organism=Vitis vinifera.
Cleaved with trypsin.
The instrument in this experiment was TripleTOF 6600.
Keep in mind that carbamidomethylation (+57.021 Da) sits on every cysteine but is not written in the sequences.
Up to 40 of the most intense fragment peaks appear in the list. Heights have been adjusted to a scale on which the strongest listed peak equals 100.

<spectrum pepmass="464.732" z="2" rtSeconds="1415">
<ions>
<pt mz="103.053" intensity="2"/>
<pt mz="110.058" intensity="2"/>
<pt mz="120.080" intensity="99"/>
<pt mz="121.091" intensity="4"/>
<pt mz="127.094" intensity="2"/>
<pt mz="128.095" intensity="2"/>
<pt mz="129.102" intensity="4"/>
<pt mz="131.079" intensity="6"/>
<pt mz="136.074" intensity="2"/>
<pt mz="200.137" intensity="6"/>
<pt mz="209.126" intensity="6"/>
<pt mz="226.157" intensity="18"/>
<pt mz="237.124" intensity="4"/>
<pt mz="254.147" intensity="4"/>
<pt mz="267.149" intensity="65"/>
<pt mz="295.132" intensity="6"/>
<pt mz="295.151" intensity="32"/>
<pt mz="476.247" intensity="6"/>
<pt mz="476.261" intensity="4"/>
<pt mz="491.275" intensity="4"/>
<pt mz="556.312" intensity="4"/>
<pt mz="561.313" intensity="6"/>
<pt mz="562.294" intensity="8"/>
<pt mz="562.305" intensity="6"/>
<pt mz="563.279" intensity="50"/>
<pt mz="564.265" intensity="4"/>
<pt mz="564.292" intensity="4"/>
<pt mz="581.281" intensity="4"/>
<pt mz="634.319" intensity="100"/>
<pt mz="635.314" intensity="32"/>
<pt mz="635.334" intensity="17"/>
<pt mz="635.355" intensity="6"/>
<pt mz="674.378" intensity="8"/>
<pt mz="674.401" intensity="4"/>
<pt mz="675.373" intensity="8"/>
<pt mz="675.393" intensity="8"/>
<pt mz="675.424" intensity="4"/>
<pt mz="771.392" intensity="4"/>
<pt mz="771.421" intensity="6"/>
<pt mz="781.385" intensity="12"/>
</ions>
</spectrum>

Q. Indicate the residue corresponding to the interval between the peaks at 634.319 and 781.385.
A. Spacing 147.066 -> phenylalanine (F), residue mass 147.068.

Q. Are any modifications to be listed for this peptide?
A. Nope.

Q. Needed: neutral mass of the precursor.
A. Taking the proton mass 1.00728 off the m/z and then multiplying by 2 gives 927.449 Da.

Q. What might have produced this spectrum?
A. FFASATER (99%)

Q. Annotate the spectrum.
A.
476.247  y4
563.279  y5
634.319  y6
781.385  y7
267.149  a2
120.080  imm(F)
564.292  y5 M+1
635.314  y6 M+1

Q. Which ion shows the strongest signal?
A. The annotation at m/z 634.319 is y6, which stands for the last 6 residues (ASATER), charge 1+.

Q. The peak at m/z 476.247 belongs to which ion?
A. m/z 476.247 = y4; the last 4 residues (ATER), charge 1+.